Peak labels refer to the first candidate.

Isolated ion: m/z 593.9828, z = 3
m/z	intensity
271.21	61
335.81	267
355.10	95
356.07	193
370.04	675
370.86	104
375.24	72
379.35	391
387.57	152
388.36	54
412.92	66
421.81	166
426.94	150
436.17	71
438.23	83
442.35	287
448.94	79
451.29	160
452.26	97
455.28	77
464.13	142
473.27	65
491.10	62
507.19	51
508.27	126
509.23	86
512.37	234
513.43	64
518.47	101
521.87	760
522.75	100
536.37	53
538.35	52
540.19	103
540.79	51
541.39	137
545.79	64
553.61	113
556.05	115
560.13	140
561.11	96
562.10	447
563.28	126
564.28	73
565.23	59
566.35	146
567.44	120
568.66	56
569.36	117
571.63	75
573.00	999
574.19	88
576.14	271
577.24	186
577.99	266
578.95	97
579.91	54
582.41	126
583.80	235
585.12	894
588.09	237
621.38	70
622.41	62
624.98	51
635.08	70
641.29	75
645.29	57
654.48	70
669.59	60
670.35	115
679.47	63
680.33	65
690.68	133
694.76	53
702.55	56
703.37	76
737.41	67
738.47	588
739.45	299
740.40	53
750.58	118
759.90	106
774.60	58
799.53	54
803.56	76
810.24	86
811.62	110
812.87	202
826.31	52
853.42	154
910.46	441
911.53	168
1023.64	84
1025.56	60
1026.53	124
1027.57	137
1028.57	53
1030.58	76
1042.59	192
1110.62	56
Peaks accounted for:
375.24 y3
512.37 y4
641.29 y5
738.47 y6
370.04 y6(2+)
853.42 y7
910.46 y8
1023.64 y9
1110.62 y10
556.05 y10(2+)
442.35 b1
541.39 b2
271.21 b2(2+)
335.81 b3(2+)
379.35 b4(2+)
1042.59 b7
521.87 b7(2+)
703.37 b10(2+)
759.90 b11(2+)
803.56 b12(2+)
588.09 parent-18(3+)
911.53 y8 isotope
ID: [+304.2071]-HVESIGDPEHISR (confident, 99%)
Modified residues: a TMTpro tag on the N-terminus; Chemical formula: C70[13C]7H123N21[15N]2O25; Calculated monoisotopic mass: 1778.9236 Da; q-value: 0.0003; From protein: Alpha-2-macroglobulin receptor-associated protein (Lrpap1, Q99068); Residues: 310-322; Order not shown by the fragments: none

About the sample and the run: Sample from Rattus norvegicus. Conditions of this sample: material: neurointermediate lobe of pituitary; strain: Sprague Dawley; fraction: 12. The sample was digested using trypsin. Instrument: Orbitrap Fusion Lumos (fragmentation by CID). Fragment tolerance: 0.5 m/z.